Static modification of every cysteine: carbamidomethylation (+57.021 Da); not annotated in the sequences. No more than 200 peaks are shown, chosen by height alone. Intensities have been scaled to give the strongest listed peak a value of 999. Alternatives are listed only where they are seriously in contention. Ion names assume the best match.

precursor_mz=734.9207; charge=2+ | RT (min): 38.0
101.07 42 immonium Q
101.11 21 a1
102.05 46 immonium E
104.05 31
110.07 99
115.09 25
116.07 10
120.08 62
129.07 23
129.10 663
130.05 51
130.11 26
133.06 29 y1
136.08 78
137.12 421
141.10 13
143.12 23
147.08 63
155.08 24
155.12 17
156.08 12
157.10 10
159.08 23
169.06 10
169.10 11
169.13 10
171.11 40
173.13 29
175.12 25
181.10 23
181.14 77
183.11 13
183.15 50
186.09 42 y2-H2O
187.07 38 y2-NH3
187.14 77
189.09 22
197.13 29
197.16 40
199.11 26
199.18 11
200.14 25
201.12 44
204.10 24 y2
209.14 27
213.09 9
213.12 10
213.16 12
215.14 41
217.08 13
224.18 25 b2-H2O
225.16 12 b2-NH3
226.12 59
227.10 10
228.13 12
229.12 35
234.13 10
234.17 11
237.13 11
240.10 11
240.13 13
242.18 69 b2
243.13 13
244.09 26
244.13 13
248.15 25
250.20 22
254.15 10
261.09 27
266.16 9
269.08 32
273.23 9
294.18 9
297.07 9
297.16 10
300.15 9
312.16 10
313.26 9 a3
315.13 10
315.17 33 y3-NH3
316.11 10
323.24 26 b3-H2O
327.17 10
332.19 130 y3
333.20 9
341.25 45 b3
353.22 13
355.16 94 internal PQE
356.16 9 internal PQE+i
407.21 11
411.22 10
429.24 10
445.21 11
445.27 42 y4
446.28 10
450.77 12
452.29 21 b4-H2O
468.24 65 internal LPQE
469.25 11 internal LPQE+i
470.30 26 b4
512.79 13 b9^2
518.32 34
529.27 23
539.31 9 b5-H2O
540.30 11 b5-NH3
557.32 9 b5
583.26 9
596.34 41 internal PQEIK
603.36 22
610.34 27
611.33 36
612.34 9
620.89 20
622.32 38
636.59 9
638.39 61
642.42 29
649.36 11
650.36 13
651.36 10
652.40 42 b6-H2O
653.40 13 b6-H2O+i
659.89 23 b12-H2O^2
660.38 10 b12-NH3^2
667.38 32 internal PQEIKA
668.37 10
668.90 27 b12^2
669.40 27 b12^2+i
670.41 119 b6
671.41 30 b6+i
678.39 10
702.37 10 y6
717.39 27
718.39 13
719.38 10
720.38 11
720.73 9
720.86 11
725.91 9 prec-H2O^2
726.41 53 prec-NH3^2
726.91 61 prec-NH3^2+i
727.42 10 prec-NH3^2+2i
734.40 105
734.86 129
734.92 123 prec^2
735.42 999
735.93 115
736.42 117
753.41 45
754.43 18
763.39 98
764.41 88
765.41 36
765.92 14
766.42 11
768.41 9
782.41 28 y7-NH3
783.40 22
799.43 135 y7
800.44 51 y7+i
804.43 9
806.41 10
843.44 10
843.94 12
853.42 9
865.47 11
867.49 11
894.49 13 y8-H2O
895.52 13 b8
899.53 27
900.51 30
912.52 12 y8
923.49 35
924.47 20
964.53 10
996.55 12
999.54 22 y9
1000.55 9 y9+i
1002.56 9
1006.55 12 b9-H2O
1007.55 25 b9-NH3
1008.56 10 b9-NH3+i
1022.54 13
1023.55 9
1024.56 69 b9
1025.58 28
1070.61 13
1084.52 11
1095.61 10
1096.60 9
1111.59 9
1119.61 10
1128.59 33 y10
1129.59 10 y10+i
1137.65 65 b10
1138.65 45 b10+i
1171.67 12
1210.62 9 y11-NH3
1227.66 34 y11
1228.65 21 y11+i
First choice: KLVESLPQEIKAN (firm, 99%)
PTMs: none; Formula: C65H113N17O21; Calculated mass: 1467.8297 Da; Mass error: -1.9 ppm; Matched intensity: 28%; Cleavages seen: 11 of 12; From protein: Large ribosomal subunit protein bL12m (MRPL12, P52815); Protein's organism: Homo sapiens; Measured neutral mass: 1467.827 Da; Residues the ladder does not order: K1-L2

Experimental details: Sample species: Homo sapiens. The sample: material: cell lysate; method: SILAC, Q Exactive; silac pair: MCF-10A vs MCF-7. The data were collected using HCD fragmentation.